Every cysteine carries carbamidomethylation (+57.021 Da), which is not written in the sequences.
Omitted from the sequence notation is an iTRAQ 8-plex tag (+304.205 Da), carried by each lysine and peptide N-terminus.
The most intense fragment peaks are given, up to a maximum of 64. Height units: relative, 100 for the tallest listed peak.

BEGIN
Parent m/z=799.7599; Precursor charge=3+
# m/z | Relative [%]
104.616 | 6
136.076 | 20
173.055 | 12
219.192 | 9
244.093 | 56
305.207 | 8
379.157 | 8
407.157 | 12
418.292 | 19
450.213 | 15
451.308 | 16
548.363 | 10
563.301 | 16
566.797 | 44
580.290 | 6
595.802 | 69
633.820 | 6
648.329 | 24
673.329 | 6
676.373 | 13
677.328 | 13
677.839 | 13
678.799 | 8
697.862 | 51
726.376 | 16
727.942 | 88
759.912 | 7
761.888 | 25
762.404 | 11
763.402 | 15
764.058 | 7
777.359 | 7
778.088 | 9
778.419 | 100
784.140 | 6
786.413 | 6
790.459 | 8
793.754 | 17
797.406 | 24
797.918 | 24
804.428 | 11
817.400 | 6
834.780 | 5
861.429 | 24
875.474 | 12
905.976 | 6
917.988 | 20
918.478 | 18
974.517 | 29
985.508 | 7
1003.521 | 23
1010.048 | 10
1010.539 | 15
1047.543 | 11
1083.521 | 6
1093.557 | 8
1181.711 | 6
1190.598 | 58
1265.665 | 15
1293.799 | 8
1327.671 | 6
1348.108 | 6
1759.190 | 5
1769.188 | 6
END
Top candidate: INRDDVDYVGAAQILAGM[+15.9949]R (firm, 99%)
Chemical formula: C95[13C]7H169N30[15N]O33S; Theoretical neutral mass: 2396.2425 Da; Share of listed intensity explained: 48%; Bond coverage: 12 of 18; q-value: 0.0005; Protein match: COP9 signalosome complex subunit 4 (CSN4, B7G2M1); Position in protein: 104-122; Protein's organism: Phaeodactylum tricornutum; Order not fixed by the main ion series: N2-D5, V6-D7, G17-R19
Annotated peaks: 450.213 y4; 563.301 y5 +L; 676.373 y6 +I; 804.428 y7 +Q; 875.474 y8 +A; 1003.521 y10 +GA; 1265.665 y12 +YV; 418.292 b1 +I; 918.478 b5; 566.797 b7^2 +VD; 648.329 b8^2 +Y; 697.862 b9^2 +V; 726.376 b10^2 +G; 761.888 b11^2 +A; 797.406 b12^2 +A; 861.429 b13^2 +Q; 917.988 b14^2 +I; 974.517 b15^2 +L; 1010.048 b16^2 +A; 778.419 precursor-CH4SO^3; 793.754 precursor-H2O^3; 136.076 Y immonium

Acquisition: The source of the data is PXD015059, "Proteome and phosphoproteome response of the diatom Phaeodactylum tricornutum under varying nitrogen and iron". The analysed material came from Phaeodactylum tricornutum. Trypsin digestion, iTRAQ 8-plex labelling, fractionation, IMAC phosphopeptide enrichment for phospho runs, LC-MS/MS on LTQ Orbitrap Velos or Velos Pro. Sample conditions: material: cells. Digestion enzyme: trypsin. The mass spectrometer was LTQ Orbitrap Velos.